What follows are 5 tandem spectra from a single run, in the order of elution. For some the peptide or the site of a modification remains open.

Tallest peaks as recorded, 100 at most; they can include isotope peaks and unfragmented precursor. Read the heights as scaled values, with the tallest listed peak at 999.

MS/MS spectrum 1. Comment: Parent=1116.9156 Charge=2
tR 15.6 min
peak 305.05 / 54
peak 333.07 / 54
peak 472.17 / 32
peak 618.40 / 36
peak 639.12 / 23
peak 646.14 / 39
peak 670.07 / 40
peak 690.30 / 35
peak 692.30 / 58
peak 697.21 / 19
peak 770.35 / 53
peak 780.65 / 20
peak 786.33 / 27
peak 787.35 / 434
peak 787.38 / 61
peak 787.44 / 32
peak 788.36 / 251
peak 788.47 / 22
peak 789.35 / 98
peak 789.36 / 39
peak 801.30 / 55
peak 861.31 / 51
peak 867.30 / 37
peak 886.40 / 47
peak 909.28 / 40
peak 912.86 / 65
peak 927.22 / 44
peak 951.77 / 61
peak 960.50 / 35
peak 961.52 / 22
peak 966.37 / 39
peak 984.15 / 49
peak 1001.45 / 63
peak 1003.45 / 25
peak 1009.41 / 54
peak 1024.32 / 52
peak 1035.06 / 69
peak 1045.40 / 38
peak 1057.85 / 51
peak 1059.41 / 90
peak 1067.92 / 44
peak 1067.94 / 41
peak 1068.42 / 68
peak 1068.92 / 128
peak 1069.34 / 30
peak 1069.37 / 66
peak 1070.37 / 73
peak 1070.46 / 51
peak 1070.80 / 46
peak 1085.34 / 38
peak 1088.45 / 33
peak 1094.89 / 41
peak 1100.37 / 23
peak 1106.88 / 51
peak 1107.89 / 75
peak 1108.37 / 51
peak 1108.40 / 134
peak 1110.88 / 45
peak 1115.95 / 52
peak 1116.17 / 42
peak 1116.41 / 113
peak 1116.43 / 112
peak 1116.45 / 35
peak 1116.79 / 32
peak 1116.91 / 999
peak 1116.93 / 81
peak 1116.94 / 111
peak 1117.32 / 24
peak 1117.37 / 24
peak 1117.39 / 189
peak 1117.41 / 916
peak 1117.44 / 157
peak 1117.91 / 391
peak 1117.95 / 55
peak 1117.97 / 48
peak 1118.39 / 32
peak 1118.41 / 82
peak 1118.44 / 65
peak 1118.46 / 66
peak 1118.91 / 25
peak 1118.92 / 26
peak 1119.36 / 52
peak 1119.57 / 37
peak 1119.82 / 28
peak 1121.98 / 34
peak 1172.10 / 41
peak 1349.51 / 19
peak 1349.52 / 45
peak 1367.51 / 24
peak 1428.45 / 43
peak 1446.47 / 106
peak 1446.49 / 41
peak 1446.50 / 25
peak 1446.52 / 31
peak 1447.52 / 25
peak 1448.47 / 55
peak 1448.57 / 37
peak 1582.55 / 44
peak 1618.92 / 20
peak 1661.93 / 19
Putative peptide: GSSEQAES[Phospho]DNM[Oxidation]DVPPEDDSK (0.90)
Share of listed intensity explained: 32%
Taxon: Homo sapiens
Observed mass: 2231.817 Da
Peak labels: 472.17 (b5-NH3), 690.30 (y6), 787.35 (y7), 788.36 (y7 13C), 789.36 (y7 13C2), 886.40 (y8), 1001.45 (y9), 1067.92 (precursor-H3PO4^2), 1068.42 (precursor-H3PO4^2 13C), 1068.92 (precursor-H3PO4^2 13C2), 1085.34 (b10), 1107.89 (precursor-H2O^2), 1108.40 (precursor-NH3^2), 1116.91 (precursor^2), 1428.45 (b13-H2O), 1446.47 (b13)

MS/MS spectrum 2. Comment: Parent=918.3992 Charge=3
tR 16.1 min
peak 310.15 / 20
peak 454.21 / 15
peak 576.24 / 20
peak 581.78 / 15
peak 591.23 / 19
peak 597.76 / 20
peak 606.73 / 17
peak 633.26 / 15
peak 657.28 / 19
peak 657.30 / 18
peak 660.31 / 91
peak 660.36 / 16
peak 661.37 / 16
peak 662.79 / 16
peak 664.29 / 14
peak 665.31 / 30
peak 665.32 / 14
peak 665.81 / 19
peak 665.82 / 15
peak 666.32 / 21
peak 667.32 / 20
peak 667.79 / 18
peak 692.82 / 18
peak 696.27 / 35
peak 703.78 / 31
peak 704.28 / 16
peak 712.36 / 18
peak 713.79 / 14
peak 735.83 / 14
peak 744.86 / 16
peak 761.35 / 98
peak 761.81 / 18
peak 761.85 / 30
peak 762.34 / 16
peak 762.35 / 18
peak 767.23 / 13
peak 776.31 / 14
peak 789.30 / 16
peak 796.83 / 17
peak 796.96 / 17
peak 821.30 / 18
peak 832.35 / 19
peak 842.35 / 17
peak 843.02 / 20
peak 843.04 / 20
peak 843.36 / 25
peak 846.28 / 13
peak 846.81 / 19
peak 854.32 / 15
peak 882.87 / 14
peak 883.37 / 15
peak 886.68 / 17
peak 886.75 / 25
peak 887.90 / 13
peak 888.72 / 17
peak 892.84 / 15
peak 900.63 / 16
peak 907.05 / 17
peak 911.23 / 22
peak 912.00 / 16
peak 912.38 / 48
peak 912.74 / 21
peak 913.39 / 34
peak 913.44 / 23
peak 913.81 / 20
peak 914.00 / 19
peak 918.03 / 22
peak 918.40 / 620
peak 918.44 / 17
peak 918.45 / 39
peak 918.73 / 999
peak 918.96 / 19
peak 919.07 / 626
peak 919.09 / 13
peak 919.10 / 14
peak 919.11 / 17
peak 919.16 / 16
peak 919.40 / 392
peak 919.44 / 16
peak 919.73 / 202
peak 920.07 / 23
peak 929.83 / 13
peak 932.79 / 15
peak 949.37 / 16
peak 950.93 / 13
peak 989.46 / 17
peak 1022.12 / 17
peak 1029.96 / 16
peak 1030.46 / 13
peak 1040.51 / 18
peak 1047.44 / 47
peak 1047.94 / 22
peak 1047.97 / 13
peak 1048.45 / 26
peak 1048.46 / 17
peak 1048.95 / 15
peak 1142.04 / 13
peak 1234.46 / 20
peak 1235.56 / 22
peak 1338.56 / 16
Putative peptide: RKS[Phospho]EDGTPAEDGTPAATGGSQPPSM[Oxidation]GR (0.60) or RKSEDGT[Phospho]PAEDGTPAATGGSQPPSM[Oxidation]GR (0.25)
Taxon: Homo sapiens
Observed mass: 2752.176 Da
Peak labels for the leading candidate: 576.24 (b10^2), 660.31 (y6), 665.31 (y14^2), 665.81 (y14^2 13C), 665.82 (y14^2 13C), 666.32 (y14^2 13C2), 696.27 (b5), 703.78 (b13-H2O^2), 704.28 (b13-H2O^2 13C), 735.83 (y16-NH3^2), 796.83 (b15^2), 832.35 (b16^2), 882.87 (b17^2), 883.37 (b17^2 13C), 912.38 (precursor-H2O^3), 918.40 (precursor^3), 918.73 (precursor^3 13C), 919.07 (precursor^3 13C2), 1047.44 (b21^2), 1047.94 (b21^2 13C), 1048.45 (b21^2 13C2), 1048.95 (b21^2 13C3)

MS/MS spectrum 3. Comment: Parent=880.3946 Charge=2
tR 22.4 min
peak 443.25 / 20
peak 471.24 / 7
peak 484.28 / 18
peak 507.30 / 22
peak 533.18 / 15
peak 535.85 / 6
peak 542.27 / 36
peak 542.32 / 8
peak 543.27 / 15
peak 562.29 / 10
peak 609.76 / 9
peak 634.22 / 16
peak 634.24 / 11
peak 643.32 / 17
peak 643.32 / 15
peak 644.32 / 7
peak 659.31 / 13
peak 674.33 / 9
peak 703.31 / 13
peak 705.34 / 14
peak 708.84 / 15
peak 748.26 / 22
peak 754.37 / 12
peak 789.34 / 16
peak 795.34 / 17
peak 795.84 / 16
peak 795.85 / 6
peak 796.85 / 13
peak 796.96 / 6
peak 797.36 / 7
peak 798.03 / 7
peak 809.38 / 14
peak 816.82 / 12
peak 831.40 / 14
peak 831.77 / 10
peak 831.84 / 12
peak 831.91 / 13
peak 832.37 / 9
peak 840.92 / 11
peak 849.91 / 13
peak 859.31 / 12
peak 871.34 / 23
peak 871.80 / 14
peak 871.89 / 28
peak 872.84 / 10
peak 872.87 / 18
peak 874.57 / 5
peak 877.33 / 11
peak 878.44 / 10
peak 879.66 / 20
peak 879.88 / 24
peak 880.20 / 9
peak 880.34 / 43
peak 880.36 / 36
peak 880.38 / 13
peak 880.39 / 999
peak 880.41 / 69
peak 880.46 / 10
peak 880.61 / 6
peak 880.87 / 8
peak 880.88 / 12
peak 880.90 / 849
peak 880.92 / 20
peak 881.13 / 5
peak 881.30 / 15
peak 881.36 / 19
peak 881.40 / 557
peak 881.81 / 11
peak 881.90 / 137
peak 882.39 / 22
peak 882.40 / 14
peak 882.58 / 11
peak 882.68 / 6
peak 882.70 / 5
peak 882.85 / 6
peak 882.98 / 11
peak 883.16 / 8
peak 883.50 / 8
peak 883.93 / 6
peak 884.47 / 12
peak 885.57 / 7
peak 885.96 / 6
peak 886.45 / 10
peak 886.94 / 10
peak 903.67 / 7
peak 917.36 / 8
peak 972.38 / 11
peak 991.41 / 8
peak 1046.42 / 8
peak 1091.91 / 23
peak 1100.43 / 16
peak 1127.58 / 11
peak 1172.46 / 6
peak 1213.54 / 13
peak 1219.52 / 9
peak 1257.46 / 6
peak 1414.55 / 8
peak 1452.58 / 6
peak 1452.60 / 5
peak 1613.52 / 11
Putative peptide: LGHYATQLQNTY[Phospho]DR (0.99)
Share of listed intensity explained: 34%
Taxon: Homo sapiens
Observed mass: 1758.775 Da
Peak labels: 471.24 (b4), 533.18 (y3), 542.27 (b5), 543.27 (b5 13C), 609.76 (y9^2), 634.22 (y4), 643.32 (b6), 644.32 (b6 13C), 748.26 (y5), 754.37 (b7-NH3), 795.34 (y12^2), 795.84 (y12^2 13C), 831.40 (precursor-H3PO4^2), 859.31 (y6-NH3), 871.89 (precursor-NH3^2), 880.39 (precursor^2), 884.47 (b8), 972.38 (y7-NH3), 1100.43 (y8-NH3), 1452.60 (y11)

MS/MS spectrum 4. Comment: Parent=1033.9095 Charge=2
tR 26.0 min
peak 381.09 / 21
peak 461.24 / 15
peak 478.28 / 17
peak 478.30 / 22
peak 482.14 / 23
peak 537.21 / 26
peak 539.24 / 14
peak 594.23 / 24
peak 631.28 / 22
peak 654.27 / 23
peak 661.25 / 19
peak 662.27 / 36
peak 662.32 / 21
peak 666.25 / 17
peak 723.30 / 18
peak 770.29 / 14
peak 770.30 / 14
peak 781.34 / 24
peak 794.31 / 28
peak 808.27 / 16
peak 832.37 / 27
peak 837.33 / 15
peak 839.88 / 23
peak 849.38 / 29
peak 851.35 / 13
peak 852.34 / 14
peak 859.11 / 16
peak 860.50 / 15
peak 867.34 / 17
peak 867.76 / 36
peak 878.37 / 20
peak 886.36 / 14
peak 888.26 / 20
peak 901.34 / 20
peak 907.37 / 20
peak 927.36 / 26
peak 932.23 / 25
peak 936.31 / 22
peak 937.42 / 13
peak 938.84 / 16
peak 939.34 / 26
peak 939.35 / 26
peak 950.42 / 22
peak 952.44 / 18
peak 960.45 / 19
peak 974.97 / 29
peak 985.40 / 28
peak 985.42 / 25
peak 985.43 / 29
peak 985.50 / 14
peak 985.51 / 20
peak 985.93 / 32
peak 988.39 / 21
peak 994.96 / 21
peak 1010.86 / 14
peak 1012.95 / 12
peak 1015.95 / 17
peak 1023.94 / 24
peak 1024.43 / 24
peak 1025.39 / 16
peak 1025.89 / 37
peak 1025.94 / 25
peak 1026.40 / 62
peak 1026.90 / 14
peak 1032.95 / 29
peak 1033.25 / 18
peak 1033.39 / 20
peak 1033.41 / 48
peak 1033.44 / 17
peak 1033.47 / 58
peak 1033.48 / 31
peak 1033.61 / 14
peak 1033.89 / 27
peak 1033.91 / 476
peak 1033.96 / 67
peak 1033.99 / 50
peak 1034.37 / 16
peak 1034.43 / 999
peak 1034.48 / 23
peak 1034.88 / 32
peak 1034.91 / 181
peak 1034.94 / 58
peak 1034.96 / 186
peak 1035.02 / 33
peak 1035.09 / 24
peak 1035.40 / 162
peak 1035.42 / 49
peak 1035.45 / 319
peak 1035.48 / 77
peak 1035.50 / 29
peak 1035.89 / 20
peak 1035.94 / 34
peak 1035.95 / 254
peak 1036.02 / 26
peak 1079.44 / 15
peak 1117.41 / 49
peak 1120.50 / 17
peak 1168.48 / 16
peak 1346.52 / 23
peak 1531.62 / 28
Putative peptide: VNC[Carbamidomethyl]YGQEVESMETPES[Phospho]K (0.60) or VNC[Carbamidomethyl]YGQEVESMET[Phospho]PESK (0.25)
Taxon: Homo sapiens
Observed mass: 2065.804 Da
Peak labels for the leading candidate: 537.21 (b4), 594.23 (b5), 770.29 (y6), 851.35 (b7), 878.37 (y15-H3PO4^2), 901.34 (y7), 927.36 (y15^2), 988.39 (y8), 1025.39 (precursor-NH3^2), 1025.89 (precursor-NH3^2 13C), 1026.40 (precursor-NH3^2 13C2), 1026.90 (precursor-NH3^2 13C3), 1033.91 (precursor^2), 1079.44 (b9), 1117.41 (y9)

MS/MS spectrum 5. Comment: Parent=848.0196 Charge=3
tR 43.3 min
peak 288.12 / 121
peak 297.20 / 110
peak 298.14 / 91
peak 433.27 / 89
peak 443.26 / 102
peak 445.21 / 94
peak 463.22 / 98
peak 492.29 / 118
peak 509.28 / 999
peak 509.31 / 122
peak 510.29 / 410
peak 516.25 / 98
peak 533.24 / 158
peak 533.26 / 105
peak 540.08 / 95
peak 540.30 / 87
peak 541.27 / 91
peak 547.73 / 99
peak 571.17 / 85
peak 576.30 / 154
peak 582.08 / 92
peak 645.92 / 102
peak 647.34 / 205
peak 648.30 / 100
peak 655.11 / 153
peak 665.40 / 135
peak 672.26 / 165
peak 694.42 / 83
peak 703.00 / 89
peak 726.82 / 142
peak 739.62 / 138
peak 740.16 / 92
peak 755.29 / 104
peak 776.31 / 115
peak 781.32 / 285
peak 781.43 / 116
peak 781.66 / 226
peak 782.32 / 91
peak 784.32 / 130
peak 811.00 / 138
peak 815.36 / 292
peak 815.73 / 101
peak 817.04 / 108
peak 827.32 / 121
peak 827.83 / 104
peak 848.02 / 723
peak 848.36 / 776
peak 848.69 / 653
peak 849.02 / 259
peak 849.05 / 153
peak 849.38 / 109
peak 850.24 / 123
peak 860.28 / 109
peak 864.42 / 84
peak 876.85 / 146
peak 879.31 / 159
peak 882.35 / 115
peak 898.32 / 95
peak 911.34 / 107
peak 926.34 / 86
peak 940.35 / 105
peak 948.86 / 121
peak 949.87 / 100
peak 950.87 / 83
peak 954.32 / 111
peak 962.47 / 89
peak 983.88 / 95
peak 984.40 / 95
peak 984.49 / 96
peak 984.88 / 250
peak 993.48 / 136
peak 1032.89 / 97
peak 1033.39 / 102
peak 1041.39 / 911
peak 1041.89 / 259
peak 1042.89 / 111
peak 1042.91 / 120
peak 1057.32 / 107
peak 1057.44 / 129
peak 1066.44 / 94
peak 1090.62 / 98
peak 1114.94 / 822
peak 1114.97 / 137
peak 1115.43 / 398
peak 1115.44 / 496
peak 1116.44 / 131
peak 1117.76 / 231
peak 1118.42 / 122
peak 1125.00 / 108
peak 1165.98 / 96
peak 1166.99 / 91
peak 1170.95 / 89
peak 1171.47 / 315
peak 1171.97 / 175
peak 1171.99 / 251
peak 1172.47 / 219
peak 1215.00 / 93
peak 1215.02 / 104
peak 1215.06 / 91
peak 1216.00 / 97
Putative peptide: LSIFDANESGFES[Phospho]Y[Phospho]EALPQHK (0.70) or LSIFDANES[Phospho]GFESY[Phospho]EALPQHK (0.15)
Taxon: Homo sapiens
Observed mass: 2541.037 Da
Peak labels for the leading candidate: 443.26 (b4-H2O), 463.22 (int SIFD), 509.28 (y4), 510.29 (y4 13C), 533.24 (y8^2), 540.08 (int ES[Phospho]Y[Phospho]), 576.30 (b5), 647.34 (b6), 672.26 (y10-H2O^2), 781.32 (y19^3), 781.66 (y19^3 13C), 815.36 (precursor-H3PO4^3), 848.02 (precursor^3), 848.36 (precursor^3 13C), 848.69 (precursor^3 13C2), 849.02 (precursor^3 13C3), 882.35 (y14-H2O^2), 983.88 (y16^2), 1032.89 (y17-NH3^2), 1033.39 (y17-NH3^2 13C), 1041.39 (y17^2), 1114.94 (y18^2), 1115.44 (y18^2 13C), 1171.47 (y19^2), 1171.97 (y19^2 13C), 1172.47 (y19^2 13C2), 1215.00 (y20^2)

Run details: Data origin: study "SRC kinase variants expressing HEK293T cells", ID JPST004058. Species of origin: Homo sapiens. Sample details: strain: HEK293T; material: cell lysate; extract: TiO2 phosphopeptide enrichment. Digested with trypsin.